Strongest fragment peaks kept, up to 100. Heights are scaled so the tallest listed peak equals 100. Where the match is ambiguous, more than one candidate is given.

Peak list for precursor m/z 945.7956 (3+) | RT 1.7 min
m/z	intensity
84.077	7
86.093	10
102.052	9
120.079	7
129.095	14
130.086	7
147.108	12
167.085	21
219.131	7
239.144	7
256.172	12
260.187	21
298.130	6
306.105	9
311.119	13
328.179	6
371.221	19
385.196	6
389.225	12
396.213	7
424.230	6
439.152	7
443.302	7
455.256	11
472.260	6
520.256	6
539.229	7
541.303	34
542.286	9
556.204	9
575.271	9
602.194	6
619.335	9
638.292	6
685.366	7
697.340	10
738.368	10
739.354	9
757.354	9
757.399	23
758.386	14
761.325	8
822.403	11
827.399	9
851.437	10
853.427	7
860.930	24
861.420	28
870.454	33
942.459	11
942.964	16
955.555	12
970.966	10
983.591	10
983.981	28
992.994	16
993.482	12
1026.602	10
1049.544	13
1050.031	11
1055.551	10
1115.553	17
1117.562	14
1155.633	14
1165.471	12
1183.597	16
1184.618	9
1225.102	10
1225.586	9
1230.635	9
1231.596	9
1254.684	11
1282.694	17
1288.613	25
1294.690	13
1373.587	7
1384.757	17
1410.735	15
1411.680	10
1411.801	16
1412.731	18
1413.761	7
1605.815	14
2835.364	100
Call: VRLGDTDLIAEVEH(+57.02)DYTIYGEELK
Estimated probability: 25%
Other contenders: VRLGDTDLIAEVE(+57.02)HDYTIYGEELK - 5%; something else - 70%
These differ only in where the modification sits.
Measured neutral mass: 2834.365 Da
Matched peaks (top candidate):
- b2-NH3^2, 120.079
- y1-NH3, 130.086
- b2, 256.172
- internal EH(+57.02)D, 439.152
- b5, 541.303
- y6, 738.368
- y7, 851.437
- b8-NH3, 853.427
- b15^2, 860.930
- b8, 870.454
- b16^2, 942.459
- b16^2 iso1, 942.964
- b17-H2O^2, 983.981
- b17^2, 992.994
- b18^2, 1049.544
- y9, 1115.553
- y21-NH3^2, 1225.586
- b12, 1282.694
- b22^2, 1288.613
- b14, 1605.815

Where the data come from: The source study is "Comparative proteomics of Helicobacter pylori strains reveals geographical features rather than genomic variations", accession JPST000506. Recorded for this sample: organism: Helicobacter pylori. Proteins were subjected to digestion with trypsin.